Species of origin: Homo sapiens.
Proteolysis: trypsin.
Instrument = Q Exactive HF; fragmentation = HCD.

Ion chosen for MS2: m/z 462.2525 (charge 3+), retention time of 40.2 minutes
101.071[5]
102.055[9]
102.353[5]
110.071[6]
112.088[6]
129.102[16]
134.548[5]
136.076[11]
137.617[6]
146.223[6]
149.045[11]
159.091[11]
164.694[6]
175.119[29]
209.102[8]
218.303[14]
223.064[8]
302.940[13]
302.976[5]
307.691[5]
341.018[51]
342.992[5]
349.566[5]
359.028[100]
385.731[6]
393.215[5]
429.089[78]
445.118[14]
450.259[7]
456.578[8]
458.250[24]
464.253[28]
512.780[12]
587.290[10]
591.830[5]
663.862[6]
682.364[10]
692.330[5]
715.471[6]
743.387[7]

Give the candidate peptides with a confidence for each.
RRLSEGVEPWR [99%]

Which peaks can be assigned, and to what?
102.055 -> E immonium | 112.088 -> R-NH3 immonium | 159.091 -> W immonium | 175.119 -> y1 | 456.578 -> prec-NH3^3+ | 458.250 -> y3 | 464.253 -> b8^2+ | 512.780 -> b9^2+ | 587.290 -> y4 | 682.364 -> b6-NH3 | 743.387 -> y6

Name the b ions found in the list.
b8 and b9.

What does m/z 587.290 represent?
The identity of the m/z 587.290 peak is y4: the last 4 residues (EPWR), charge 1+.

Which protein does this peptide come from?
Histone acetyltransferase KAT6A (KAT6A, Q92794), residues 938 to 948.

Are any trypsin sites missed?
The count is 2, after R1 and R2.